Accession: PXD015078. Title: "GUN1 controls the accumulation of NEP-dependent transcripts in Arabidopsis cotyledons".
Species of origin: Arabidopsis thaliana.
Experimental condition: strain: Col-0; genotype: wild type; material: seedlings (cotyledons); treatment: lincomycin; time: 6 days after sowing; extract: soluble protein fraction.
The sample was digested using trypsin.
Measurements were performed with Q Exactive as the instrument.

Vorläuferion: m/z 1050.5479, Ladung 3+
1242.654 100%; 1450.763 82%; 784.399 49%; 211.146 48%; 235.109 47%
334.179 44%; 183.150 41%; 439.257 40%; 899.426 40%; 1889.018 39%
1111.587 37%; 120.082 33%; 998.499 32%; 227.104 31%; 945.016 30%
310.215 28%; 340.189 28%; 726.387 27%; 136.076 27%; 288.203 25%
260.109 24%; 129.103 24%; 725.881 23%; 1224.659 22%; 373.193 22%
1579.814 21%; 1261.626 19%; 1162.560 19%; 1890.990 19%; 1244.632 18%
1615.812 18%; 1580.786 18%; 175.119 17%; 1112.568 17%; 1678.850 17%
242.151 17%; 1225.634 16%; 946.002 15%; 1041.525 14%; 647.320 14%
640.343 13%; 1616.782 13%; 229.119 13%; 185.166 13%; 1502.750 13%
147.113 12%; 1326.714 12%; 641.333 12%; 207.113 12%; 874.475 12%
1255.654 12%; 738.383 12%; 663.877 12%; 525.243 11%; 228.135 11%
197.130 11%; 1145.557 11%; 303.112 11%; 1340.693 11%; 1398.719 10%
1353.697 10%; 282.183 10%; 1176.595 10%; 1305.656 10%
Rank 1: YAVIC(pam)QENGLVPIVEPEILVDGSHDIQK
Assignment confidence: 0.65
Measured neutral mass: 3148.622 Da
Assigned peaks:
1242.654 100% [?]; 1450.763 82% [y13]; 784.399 49% [y7]; 211.146 48% [int(PI)]; 235.109 47% [b2]
334.179 44% [b3]; 183.150 41% [int(PI-CO)]; 439.257 40% [int(PIVE)]; 899.426 40% [y8]; 1889.018 39% [y17]
1111.587 37% [y10]; 120.082 33% [?]; 998.499 32% [y9]; 227.104 31% [int(EP)]; 945.016 30% [y17(2+)]
310.215 28% [int(LVP)]; 340.189 28% [int(PEI)]; 726.387 27% [y13(2+) iso1]; 136.076 27% [Imm-Y]; 288.203 25% [?]
260.109 24% [?]; 129.103 24% [y1-H2O]; 725.881 23% [y13(2+)]; 1224.659 22% [y11]; 373.193 22% [?]
1579.814 21% [y14]; 1261.626 19% [b11]; 1162.560 19% [b10]; 1890.990 19% [?]; 1244.632 18% [?]
1615.812 18% [?]; 1580.786 18% [?]; 175.119 17% [?]; 1112.568 17% [?]; 1678.850 17% [y15]
242.151 17% [int(IQ)]; 1225.634 16% [?]; 946.002 15% [?]; 1041.525 14% [?]; 647.320 14% [?]
640.343 13% [y5]; 1616.782 13% [?]; 229.119 13% [int(VE)]; 185.166 13% [?]; 1502.750 13% [?]
147.113 12% [y1]; 1326.714 12% [?]; 641.333 12% [?]; 207.113 12% [a2]; 874.475 12% [?]
1255.654 12% [?]; 738.383 12% [?]; 663.877 12% [?]; 525.243 11% [?]; 228.135 11% [?]
197.130 11% [int(VP)]; 1145.557 11% [b10-NH3]; 303.112 11% [int(C(pam)Q)]; 1340.693 11% [b12-H2O]; 1398.719 10% [?]
1353.697 10% [y12]; 282.183 10% [?]; 1176.595 10% [?]; 1305.656 10% [?]